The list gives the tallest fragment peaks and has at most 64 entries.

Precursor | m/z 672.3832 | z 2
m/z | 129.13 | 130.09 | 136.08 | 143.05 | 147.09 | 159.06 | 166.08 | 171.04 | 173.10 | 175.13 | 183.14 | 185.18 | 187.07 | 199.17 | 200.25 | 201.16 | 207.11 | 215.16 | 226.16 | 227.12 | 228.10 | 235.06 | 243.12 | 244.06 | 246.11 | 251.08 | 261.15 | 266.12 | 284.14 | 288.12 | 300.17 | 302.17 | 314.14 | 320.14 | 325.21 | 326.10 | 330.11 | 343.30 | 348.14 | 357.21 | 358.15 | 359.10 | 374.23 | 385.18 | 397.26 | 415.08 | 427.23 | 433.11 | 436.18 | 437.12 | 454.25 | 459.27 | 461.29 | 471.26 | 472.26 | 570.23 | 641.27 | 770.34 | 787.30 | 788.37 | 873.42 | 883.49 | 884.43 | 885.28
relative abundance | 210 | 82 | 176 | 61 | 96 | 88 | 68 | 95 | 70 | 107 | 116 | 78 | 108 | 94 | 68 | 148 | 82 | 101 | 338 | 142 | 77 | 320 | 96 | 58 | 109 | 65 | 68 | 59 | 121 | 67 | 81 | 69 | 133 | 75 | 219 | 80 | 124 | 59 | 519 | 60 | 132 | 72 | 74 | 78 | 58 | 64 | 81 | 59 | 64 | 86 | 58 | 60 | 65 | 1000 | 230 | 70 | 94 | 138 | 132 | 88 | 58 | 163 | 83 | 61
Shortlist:
  M[Oxidation]SLILEAVPQVK (prob. 0.99)
Chemical formula: C60H106N14O18S
Calculated mass: 1342.7530 Da
Matched intensity: 46%
Bonds covered: 10 of 11
Source protein: GMP reductase 1 (Gmpr, Q9Z244)
Protein positions: 113-124
Taxon: Rattus norvegicus
Precursor neutral mass: 1342.752 Da
Assigned peaks: y1-18 (129.13); y1 (147.09); a2 (207.11); b2 (235.06); y2 (246.11); a3 (320.14); b3-18 (330.11); b3 (348.14); y3-17 (357.21); y3 (374.23); y4-17 (454.25); b4 (461.29); y4 (471.26); y4 13C (472.26); y5 (570.23); y6 (641.27); y7 (770.34); b8 (873.42); y8 (883.49); y8 13C (884.43)

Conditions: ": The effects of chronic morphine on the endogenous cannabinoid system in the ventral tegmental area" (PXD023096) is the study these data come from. The biological source of the sample is Rattus norvegicus. Experimental condition: strain: Sprague Dawley; material: ventral tegmental area tissue; extract: RIPA lysate, SDS-PAGE in-gel trypsin digest. Run on Orbitrap Fusion Lumos. Fragment m/z values are accurate only to about 0.5.